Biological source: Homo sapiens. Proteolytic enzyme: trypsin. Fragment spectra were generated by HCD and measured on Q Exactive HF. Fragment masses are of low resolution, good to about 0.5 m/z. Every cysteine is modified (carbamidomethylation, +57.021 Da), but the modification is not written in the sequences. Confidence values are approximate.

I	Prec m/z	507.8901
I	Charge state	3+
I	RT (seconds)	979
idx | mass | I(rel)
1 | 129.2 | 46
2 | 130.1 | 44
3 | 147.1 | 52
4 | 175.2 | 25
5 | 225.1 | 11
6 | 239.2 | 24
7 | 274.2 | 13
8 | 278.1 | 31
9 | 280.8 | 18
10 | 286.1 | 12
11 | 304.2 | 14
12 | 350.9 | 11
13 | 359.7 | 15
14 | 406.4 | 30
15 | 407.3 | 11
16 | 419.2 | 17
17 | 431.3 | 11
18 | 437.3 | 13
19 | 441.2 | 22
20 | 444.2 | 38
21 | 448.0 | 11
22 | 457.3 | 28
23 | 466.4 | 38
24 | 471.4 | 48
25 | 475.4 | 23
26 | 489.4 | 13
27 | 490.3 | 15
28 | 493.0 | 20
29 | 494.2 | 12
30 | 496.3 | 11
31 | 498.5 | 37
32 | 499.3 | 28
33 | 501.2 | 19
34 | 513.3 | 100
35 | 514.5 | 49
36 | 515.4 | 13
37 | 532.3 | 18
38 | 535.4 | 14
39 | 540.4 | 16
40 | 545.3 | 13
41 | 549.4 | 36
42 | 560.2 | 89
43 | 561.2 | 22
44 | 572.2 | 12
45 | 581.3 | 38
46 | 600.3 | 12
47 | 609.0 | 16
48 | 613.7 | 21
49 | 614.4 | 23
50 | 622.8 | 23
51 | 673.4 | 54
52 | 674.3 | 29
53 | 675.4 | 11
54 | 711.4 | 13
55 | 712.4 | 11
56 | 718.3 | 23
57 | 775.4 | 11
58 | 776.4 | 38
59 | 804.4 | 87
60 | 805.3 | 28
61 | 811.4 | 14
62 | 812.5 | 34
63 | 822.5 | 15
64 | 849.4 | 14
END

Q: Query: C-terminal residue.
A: The residue is lysine (K).

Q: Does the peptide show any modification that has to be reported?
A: No, there is none to report.

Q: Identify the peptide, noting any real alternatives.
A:
* CRNEIMHSSEMK (confidence 0.99)

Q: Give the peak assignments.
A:
129.2  y1-H2O
147.1  y1
278.1  y2
280.8  b4++
359.7  y6++
431.3  b3
471.4  b7++
494.2  y4
532.3  a4
549.4  b9-H2O++
560.2  b4
561.2  b4 13C
581.3  y5
622.8  b10++
673.4  b5
674.3  b5 13C
718.3  y6
804.4  b6
805.3  b6 13C
849.4  y7